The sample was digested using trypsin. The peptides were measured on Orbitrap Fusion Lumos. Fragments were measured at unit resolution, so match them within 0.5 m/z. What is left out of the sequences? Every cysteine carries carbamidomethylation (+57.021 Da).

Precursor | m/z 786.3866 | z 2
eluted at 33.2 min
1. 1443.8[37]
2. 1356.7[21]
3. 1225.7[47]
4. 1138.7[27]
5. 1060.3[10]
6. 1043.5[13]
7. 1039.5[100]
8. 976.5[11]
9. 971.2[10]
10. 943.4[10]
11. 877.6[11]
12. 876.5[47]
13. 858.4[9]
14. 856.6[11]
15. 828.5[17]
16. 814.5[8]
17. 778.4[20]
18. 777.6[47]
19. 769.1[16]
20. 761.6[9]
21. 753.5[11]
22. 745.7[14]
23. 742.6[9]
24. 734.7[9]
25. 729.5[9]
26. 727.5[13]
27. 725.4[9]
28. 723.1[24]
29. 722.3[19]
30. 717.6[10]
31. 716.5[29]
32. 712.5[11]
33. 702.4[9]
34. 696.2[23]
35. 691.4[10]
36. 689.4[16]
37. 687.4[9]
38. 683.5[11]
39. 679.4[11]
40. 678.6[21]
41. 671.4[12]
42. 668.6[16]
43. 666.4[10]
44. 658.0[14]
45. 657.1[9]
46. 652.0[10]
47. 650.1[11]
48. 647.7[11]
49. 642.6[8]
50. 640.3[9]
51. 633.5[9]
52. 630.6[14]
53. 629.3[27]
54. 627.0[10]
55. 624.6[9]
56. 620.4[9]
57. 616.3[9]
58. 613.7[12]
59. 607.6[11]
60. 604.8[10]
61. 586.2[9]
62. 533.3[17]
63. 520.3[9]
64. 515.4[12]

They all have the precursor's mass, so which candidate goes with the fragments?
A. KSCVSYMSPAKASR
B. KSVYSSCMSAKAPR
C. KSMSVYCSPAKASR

Option C, KSMSVYCSPAKASR.

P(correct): 99%
Fragment ions: [(515.4, "y5-NH3+ or b5-H2O+"), (520.3, "y9++"), (533.3, "b5+"), (629.3, "y6+"), (716.5, "y7+"), (717.6, "y7+ iso1"), (777.6, "precursor-H2O++"), (876.5, "y8+"), (877.6, "y8+ iso1"), (943.4, "b8+"), (1039.5, "y9+"), (1138.7, "y10+"), (1225.7, "y11+"), (1356.7, "y12+"), (1443.8, "y13+")]